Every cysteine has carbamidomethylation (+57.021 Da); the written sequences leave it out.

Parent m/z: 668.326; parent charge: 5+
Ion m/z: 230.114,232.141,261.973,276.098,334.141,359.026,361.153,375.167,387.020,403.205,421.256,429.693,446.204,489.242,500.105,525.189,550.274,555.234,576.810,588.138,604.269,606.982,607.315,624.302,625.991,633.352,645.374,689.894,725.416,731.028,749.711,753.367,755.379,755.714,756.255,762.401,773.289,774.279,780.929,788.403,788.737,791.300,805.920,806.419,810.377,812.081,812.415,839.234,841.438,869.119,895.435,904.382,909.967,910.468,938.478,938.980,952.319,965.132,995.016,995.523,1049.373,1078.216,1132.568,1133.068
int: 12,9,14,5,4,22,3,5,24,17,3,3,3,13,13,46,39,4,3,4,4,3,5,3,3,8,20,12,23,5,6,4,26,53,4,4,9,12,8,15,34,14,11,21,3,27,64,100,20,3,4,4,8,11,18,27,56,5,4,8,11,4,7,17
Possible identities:
- TGAMNSGDGIAVGW[Dioxidation]LGHASFKDQEGRELFVR, 0.40
Measured neutral mass: 3336.594 Da
Assignments: y(21)³⁺ M+1 812.415, y(19)³⁺ M+1 755.714, y(20)³⁺ M+1 788.737, y(21)³⁺ 812.081, y(16)²⁺ M+1 938.980, y(19)³⁺ 755.379, y(5)-H2O 645.374, y(14)²⁺ 841.438, y(16)²⁺ 938.478, y(19)²⁺ M+1 1133.068, y(20)³⁺ 788.403, b(9) 791.300, b(3) 230.114, b(9)-NH3 774.279, y(15)²⁺ M+1 910.468, y(13)²⁺ 805.920, b(9)-H2O 773.289, y(15)²⁺ 909.967, y(17)²⁺ M+1 995.523, y(19)²⁺ 1132.568, y(15)³⁺ M+1 607.315, int VGW[Dioxidation] 375.167, y(17)²⁺ 995.016, y(12)²⁺ 762.401, b(10) 904.382, y(16)³⁺ 625.991, int AVGW[Dioxidation] 446.204, b(4) 361.153, y(15)³⁺ 606.982, y(3) 421.256

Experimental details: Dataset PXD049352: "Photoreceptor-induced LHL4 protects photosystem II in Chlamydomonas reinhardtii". organism=Chlamydomonas reinhardtii. Enzyme: trypsin. Spectrometer: Orbitrap Exploris 480.